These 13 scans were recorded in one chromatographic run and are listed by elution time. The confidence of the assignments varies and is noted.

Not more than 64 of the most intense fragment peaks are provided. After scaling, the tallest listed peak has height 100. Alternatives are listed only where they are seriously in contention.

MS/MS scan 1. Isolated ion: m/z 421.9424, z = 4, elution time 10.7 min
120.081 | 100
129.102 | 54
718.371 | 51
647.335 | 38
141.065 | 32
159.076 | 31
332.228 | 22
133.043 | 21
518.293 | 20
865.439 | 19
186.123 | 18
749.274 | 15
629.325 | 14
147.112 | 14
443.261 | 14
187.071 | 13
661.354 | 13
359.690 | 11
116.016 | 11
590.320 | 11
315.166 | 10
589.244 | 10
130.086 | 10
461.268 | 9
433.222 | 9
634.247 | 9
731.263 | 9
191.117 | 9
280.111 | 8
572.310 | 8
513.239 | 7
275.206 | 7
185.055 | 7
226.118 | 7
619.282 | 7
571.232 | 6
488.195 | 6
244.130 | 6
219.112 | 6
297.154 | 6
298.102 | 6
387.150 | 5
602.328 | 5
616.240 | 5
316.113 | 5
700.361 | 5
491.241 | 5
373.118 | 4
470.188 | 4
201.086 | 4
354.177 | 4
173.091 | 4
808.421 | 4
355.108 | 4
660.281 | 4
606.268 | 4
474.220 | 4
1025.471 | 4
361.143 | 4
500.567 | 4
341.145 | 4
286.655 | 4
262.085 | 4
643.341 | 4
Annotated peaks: y1 +K at 147.112, y2 +K at 275.206, y3 +G at 332.228, y4 +E at 461.268, y5 +E[Carbamidomethyl] at 647.335, y6 +A at 718.371, y6++ at 359.690, y7 +F at 865.439, y7++ at 433.222, y8 +C[Carbamidomethyl] at 1025.471, y8++ at 513.239, b2 +AD at 187.071, b6 at 660.281, y1-H2O at 129.102, y1-NH3 at 130.086, y4-H2O at 443.261, y5-H2O at 629.325, y5-H2O++ at 315.166, y6-H2O at 700.361, y10-H2O++ at 619.282, a2 at 159.076, GK internal at 186.123, FA-CO internal at 191.117, FA internal at 219.112, DK internal at 244.130, TC[Carbamidomethyl] internal at 262.085, E[Carbamidomethyl]E-H2O internal at 298.102, E[Carbamidomethyl]E internal at 316.113, AE[Carbamidomethyl]E internal at 387.150, DKET internal at 474.220, DDKE internal at 488.195, immonium F at 120.081, immonium C(cam) at 133.043
Possible sequences:
1. ADDKETC[Carbamidomethyl]FAE[Carbamidomethyl]EGKK (uncertain)
2. ADDKETC[Carbamidomethyl]FAEE[Carbamidomethyl]GKK (outside chance)

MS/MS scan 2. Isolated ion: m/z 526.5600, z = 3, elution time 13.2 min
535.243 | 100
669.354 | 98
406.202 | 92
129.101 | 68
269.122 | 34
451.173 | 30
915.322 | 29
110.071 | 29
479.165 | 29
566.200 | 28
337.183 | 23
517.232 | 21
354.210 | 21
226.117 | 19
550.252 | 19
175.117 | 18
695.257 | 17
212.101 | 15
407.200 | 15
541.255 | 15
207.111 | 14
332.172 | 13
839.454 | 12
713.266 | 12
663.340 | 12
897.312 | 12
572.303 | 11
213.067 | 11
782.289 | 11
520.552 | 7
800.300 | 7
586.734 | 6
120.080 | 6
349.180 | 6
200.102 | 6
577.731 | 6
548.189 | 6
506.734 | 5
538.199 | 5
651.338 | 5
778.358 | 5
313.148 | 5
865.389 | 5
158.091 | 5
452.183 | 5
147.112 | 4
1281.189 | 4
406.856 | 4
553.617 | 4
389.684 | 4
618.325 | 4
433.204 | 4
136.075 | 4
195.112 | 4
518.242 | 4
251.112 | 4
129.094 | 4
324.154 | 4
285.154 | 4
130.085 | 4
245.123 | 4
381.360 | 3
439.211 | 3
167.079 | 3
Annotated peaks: y1 +R at 175.117, y3 +SS at 349.180, y4 +G at 406.202, y5 +E at 535.243, y6 +K at 663.340, y6++ at 332.172, y7 +D at 778.358, y7++ at 389.684, y8 +S at 865.389, y8++ at 433.204, y9++ +F at 506.734, y10++ +S at 550.252, b4 at 479.165, b5 +S at 566.200, b6 +F at 713.266, b7 +S at 800.300, b8 +D at 915.322, b10++ +KE at 586.734, y1-NH3 at 158.091, y2-NH3 at 245.123, y5-H2O at 517.232, b5-H2O at 548.189, b6-H2O at 695.257, b7-H2O at 782.289, b8-H2O at 897.312, b10-H2O++ at 577.731, a2 at 213.067, a4 at 451.173, p-H2O+++ at 520.552, immonium H at 110.071, immonium F at 120.080
Possible sequences:
1. C[Pyro-carbamidomethyl]PTHSFSDKEGSSR (favoured)

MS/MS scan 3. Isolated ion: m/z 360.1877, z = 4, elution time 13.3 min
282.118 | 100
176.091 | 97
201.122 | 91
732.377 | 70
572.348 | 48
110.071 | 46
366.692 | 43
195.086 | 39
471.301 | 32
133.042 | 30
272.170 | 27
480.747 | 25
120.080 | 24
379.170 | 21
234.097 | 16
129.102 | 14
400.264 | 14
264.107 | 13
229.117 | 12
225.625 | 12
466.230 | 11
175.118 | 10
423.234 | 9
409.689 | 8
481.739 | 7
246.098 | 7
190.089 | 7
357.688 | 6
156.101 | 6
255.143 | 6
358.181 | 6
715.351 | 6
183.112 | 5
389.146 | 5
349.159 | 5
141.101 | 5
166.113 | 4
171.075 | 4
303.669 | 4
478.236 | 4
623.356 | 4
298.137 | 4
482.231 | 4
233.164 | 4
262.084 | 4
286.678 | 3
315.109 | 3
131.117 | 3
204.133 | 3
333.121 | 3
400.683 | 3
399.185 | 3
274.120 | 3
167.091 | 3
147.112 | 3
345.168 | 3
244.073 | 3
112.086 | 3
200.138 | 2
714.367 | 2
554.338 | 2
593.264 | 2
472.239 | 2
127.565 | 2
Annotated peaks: y1 +R at 175.118, y2 +P at 272.170, y3 +K at 400.264, y4 +A at 471.301, y5 +T at 572.348, y5++ at 286.678, y6 +C[Carbamidomethyl] at 732.377, y6++ at 366.692, y7++ +I at 423.234, y8++ +D at 480.747, b2 +HG at 195.086, b3 +S at 282.118, b4 +P at 379.170, b4++ at 190.089, b5 +V at 478.236, b6 +D at 593.264, y2-NH3 at 255.143, y5-H2O at 554.338, y6-H2O at 714.367, y6-NH3 at 715.351, y6-H2O++ at 357.688, y6-NH3++ at 358.181, y8-NH3++ at 472.239, b3-H2O at 264.107, a2 at 167.091, AK internal at 200.138, DI-CO internal at 201.122, DI internal at 229.117, C[Carbamidomethyl]T-H2O internal at 244.073, C[Carbamidomethyl]T internal at 262.084, IC[Carbamidomethyl] internal at 274.120, C[Carbamidomethyl]TA-H2O internal at 315.109, C[Carbamidomethyl]TA internal at 333.121, DIC[Carbamidomethyl] internal at 389.146, SPVD internal at 399.185, immonium H at 110.071, immonium R-NH3 at 112.086, immonium C(cam) at 133.042
Possible sequences:
1. HGSPVDIC[Carbamidomethyl]TAKPR (secure)

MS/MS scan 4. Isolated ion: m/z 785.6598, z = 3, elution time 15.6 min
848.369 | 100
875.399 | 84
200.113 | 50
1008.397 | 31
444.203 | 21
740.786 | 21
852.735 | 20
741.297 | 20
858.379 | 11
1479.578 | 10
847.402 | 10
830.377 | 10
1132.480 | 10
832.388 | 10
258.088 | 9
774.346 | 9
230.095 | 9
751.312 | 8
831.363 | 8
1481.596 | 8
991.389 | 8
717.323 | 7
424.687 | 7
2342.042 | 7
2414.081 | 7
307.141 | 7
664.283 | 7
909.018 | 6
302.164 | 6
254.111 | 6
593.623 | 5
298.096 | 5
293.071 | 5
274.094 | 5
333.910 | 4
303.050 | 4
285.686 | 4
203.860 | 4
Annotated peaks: y2 +C[Carbamidomethyl]K at 307.141, y3 +H at 444.203, y5 +GY at 664.283, y6 +S at 751.312, y7 +P at 848.369, y7++ at 424.687, y8 +C[Carbamidomethyl] at 1008.397, y12++ at 740.786, b1 +[Carbamyl]-R at 200.113, b5 at 717.323, b6 +G at 774.346, b7 +T at 875.399, b9 +PC[Carbamidomethyl] at 1132.480, b7-NH3 at 858.379, a7 at 847.402, PC[Carbamidomethyl]-CO internal at 230.095, PC[Carbamidomethyl] internal at 258.088, HC[Carbamidomethyl] internal at 298.096
Possible sequences:
1. [Carbamyl]-RPYQEGTPC[Carbamidomethyl]SQC[Carbamidomethyl]PSGYHC[Carbamidomethyl]K (probable)

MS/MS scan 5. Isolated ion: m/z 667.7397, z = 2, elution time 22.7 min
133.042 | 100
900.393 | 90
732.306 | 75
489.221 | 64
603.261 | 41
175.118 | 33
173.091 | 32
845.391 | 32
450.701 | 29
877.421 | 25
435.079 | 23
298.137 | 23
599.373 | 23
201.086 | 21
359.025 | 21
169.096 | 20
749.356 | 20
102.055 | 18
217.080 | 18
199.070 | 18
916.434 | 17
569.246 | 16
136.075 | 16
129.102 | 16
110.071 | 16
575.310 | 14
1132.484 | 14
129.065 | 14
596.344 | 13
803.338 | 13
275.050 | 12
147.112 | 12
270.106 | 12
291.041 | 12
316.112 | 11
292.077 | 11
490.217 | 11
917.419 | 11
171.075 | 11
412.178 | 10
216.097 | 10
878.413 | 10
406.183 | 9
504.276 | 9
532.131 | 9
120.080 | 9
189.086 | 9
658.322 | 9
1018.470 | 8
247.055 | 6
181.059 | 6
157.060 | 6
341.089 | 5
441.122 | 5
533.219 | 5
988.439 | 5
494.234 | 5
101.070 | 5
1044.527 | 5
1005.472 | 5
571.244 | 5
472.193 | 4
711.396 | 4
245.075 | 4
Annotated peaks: y1 +R at 175.118, y4 +PGC[Carbamidomethyl] at 489.221, y5 +N at 603.261, y6 +E at 732.306, y7 +A at 803.338, y8 +P at 900.393, y8++ at 450.701, b2 +C[Pyro-carbamidomethyl]M at 275.050, b3 +C[Carbamidomethyl] at 435.079, b4 +P at 532.131, y4-NH3 at 472.193, a2 at 247.055, PAE internal at 298.137, PAEN internal at 412.178, immonium E at 102.055, immonium C(cam) at 133.042
Possible sequences:
1. C[Pyro-carbamidomethyl]MC[Carbamidomethyl]PAENPGC[Carbamidomethyl]R (favoured)

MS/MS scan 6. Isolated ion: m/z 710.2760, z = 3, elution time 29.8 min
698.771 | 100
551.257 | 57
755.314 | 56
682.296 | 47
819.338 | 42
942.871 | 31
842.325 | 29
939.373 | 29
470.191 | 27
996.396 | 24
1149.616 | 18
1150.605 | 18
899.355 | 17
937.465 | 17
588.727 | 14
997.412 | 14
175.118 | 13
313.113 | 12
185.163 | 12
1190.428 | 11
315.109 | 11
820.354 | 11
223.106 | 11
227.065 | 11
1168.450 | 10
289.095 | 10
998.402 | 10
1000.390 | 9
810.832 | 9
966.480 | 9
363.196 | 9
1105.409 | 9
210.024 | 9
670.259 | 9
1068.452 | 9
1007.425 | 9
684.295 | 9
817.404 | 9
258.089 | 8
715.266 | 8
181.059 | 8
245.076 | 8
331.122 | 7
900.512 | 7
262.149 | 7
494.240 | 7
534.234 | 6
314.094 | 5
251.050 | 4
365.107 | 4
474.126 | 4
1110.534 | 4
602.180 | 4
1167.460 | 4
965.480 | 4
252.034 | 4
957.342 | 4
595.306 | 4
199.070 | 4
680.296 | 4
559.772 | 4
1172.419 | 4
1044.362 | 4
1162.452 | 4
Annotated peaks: none made
Possible sequences: unknown

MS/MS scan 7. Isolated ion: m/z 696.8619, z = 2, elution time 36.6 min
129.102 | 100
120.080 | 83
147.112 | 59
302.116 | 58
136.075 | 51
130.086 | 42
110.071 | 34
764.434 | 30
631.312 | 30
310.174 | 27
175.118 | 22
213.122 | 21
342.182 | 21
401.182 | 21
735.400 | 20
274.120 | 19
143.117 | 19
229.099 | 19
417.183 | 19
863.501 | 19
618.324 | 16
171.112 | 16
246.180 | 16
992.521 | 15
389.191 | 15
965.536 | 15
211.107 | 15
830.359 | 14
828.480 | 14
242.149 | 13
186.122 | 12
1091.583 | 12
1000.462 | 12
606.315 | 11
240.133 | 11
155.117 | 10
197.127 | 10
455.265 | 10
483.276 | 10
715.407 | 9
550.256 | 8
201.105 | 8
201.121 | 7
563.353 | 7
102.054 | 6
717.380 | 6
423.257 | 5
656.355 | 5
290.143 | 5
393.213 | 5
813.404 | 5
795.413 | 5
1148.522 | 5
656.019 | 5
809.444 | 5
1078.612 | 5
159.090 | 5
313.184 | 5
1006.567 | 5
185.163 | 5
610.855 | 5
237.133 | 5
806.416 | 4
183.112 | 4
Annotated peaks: y1 +K at 147.112, y2 +V at 246.180, y5 +VAF at 563.353, y7 +GD at 735.400, y8 +K at 863.501, y9 +E at 992.521, b2 +[Formyl]-C[Carbamidomethyl]L at 302.116, b3 +V at 401.182, b7 at 830.359, b9 +VA at 1000.462, y1-H2O at 129.102, y1-NH3 at 130.086, y7-H2O at 717.380, a2 at 274.120, immonium E at 102.054, immonium F at 120.080
Possible sequences:
1. [Formyl]-C[Carbamidomethyl]LVEKGDVAFVK (probable)

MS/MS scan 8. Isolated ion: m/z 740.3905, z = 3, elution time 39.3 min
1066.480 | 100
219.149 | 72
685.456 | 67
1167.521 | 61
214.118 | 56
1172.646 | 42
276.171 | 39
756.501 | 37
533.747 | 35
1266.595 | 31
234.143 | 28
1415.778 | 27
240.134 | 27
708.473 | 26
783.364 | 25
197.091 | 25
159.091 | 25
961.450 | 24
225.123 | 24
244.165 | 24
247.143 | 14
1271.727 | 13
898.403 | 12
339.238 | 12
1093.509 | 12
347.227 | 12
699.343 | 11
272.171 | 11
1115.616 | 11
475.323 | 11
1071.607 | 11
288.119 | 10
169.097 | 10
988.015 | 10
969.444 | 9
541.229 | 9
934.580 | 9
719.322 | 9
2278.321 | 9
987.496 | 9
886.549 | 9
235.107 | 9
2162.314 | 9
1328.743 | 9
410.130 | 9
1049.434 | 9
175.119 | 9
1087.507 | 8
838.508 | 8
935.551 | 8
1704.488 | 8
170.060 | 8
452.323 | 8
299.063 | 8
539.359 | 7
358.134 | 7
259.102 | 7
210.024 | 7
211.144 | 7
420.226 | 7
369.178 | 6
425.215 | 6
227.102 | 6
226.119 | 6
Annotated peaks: y2 +SK at 234.143, y3 +L at 347.227, y4 +K at 475.323, y6 +PL at 685.456, y7 +A at 756.501, y9 +EE[Carbamidomethyl] at 1071.607, y10 +T at 1172.646, y11 +V at 1271.727, y12 +G at 1328.743, y13 +S at 1415.778, b2 +VF at 247.143, a2 at 219.149, SNG internal at 259.102, PLK internal at 339.238, NGAD internal at 358.134, PLKL internal at 452.323
Possible sequences:
1. VFSNGADLSGVTEE[Carbamidomethyl]APLKLSK (uncertain)
2. VFSNGADLSGVTE[Carbamidomethyl]EAPLKLSK (outside chance)

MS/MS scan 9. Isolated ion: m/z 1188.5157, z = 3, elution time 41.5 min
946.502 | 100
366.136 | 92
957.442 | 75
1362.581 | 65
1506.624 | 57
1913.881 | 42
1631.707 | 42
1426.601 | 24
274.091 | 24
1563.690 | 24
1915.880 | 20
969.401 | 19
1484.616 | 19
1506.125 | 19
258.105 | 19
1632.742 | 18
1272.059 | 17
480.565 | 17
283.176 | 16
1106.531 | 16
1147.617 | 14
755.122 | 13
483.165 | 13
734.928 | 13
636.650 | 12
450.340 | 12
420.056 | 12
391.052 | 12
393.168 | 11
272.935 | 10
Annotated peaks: none made
Possible sequences: unassigned

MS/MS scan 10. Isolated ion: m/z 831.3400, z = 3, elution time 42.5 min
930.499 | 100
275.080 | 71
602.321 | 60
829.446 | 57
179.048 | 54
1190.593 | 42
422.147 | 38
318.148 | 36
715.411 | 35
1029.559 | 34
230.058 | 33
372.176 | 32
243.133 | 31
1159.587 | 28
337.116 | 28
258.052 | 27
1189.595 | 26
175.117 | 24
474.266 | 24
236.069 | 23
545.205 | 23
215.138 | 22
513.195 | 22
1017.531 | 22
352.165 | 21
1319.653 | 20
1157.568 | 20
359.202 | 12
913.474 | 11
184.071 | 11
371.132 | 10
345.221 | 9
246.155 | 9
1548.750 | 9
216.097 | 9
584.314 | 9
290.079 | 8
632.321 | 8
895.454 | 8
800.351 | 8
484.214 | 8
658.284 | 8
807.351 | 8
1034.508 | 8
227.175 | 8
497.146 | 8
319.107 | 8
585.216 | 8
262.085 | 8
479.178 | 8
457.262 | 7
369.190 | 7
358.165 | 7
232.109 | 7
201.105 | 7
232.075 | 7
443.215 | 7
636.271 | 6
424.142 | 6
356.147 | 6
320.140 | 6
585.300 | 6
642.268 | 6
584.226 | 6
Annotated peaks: y1 +C[Carbamidomethyl] at 179.048, y2 +G at 236.069, y3 +T at 337.116, y4 +C[Carbamidomethyl] at 497.146, b2 +LE at 243.133, b3 +E at 372.176, y3-H2O at 319.107, a2 at 215.138
Possible sequences:
1. LEEIAEDPGTC[Carbamidomethyl]EIC[Carbamidomethyl]AYAAC[Carbamidomethyl]TGC[Carbamidomethyl] isolated at M+2 (probable)

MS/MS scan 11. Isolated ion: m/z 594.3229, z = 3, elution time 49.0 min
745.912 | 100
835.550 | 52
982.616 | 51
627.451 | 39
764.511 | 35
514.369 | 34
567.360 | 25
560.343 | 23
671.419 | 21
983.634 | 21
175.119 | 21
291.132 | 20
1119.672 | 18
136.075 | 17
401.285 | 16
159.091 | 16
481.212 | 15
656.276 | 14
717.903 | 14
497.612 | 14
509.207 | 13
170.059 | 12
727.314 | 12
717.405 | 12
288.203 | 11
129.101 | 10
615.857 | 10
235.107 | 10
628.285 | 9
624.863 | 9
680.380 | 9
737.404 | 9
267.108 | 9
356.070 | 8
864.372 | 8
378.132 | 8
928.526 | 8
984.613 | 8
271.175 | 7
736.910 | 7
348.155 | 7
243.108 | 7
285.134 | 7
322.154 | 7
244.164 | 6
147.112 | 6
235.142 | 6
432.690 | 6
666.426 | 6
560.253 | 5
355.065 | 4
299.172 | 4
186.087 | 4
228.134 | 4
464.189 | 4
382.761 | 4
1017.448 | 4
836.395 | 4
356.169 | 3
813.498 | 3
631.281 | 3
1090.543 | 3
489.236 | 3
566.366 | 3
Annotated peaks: y1 +R at 175.119, y2 +L at 288.203, y3 +I at 401.285, y4 +L at 514.369, y5 +L at 627.451, y6 +H at 764.511, y6++ at 382.761, y7 +A at 835.550, y8 +F at 982.616, y9 +H at 1119.672, y9++ at 560.343, y10++ +E at 624.863, y12++ +GQ at 717.405, y13++ +G at 745.912, y13+++ at 497.612, b2 +[Formyl]-YV at 291.132, b3 +G at 348.155, b9 at 1017.448, y2-NH3 at 271.175, y10-H2O++ at 615.857, y11-NH3++ at 680.380, y13-H2O++ at 736.910, y13-NH3++ at 737.404, GQ internal at 186.087, GGQ internal at 243.108, EH internal at 267.108, HF internal at 285.134, HFA internal at 356.169, immonium Y at 136.075, y12++ isotope at 717.903
Possible sequences:
1. [Formyl]-YVGGQEHFAHLLILR (probable)

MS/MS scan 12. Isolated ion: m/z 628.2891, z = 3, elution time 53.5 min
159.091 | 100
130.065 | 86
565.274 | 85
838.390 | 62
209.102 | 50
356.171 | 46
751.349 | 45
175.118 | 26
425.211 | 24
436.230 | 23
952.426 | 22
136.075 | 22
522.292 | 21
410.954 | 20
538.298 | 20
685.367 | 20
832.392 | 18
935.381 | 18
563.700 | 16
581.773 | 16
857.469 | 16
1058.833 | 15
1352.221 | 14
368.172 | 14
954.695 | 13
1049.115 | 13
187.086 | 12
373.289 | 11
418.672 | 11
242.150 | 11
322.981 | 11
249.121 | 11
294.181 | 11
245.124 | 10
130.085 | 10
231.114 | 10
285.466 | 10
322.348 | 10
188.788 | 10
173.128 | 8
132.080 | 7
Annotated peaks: y1 +R at 175.118, y3 +NF at 436.230, y4 +E at 565.274, y5 +W at 751.349, y6 +S at 838.390, y7 +N at 952.426, b2 +AH at 209.102, b3 +F at 356.171, immonium W at 159.091
Possible sequences:
1. AHFWTWTNSWENFR isolated at M+1 (secure)

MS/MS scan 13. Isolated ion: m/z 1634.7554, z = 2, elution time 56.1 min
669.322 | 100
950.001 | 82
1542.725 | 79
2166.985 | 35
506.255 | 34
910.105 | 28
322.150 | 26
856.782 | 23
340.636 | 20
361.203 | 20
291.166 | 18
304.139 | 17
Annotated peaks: y3 +GSK at 291.166, y5 +SQ at 506.255, y6 +Y at 669.322, b3 +SPH at 322.150, b3-H2O at 304.139
Possible sequences:
1. SPHWGSTYSVSVVETDYDQYALLYSQGSK isolated at M+1 (uncertain)
2. SPHWGSTYSVSVVETDYDQ[Deamidated]YALLYSQGSK (outside chance)

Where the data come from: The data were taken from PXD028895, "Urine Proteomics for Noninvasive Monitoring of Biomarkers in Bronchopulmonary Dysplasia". Species sampled: Homo sapiens. The sample: material: urine; time: within 72 hours of birth; extract: MStern Blotting tryptic digest. The protein sample was treated with trypsin for digestion. Fragmentation: HCD; instrument: Q Exactive.